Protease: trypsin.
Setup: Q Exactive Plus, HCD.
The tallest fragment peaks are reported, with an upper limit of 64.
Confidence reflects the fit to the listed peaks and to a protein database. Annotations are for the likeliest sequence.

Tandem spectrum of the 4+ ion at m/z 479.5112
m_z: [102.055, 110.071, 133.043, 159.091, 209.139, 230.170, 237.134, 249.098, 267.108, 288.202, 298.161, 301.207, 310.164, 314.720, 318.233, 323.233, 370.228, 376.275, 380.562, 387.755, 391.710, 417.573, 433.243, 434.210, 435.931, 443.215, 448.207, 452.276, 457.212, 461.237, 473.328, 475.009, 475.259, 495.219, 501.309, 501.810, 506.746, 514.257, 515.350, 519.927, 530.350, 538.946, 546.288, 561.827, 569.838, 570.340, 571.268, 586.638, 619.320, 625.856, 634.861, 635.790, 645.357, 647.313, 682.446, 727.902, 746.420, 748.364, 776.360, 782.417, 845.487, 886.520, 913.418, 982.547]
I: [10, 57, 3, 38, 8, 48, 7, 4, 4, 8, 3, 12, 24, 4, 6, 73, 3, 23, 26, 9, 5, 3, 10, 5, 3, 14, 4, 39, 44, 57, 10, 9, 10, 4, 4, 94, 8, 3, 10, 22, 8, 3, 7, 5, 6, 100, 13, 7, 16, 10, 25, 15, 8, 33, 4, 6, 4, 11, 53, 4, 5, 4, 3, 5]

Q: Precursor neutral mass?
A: (m/z − 1.00728) × 4 = 1914.016 Da.

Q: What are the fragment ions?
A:
- 376.275: y_1 +K[TMT6plex]
- 323.233: y_3++ +IR
- 387.755: y_4++ +E
- 452.276: y_5++ +E
- 501.810: y_6++ +V
- 570.340: y_7++ +H
- 380.562: y_7+++
- 634.861: y_8++ +E
- 727.902: y_9++ +W
- 538.946: y_10+++ +C[Carbamidomethyl]
- 301.207: b_1 +[TMT6plex]-A
- 461.237: b_2 +C[Carbamidomethyl]
- 647.313: b_3 +W
- 776.360: b_4 +E
- 913.418: b_5 +H
- 457.212: b_5++
- 506.746: b_6++ +V
- 571.268: b_7++ +E
- 635.790: b_8++ +E
- 515.350: y_2-NH3
- 314.720: y_3-NH3++
- 886.520: y_5-NH3
- 561.827: y_7-NH3++
- 625.856: y_8-H2O++
- 448.207: b_5-H2O++
- 433.243: a_2
- 619.320: a_3
- 748.364: a_4
- 475.009: precursor-H2O++++
- 475.259: precursor-NH3++++
- 209.139: HV-CO internal
- 237.134: HV internal
- 249.098: EH-H2O internal
- 267.108: EH internal
- 495.219: EHVE internal
- 102.055: E immonium
- 110.071: H immonium
- 133.043: C(cam) immonium
- 159.091: W immonium
- 230.170: tag ion

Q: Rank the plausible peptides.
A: [TMT6plex]-AC[Carbamidomethyl]WEHVEEIRK[TMT6plex] (prob. 99%)

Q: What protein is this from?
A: inositol-3-phosphate synthase (CTHT_0052500, G0SDP4, Chaetomium thermophilum), residues 237 to 247.

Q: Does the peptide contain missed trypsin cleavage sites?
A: 1 missed: after R10.

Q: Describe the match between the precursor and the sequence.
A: Error in ppm: -1.6 (calculated m/z 479.5120).

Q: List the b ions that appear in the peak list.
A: b1, b2, b3, b4, b5, b6, b7 and b8.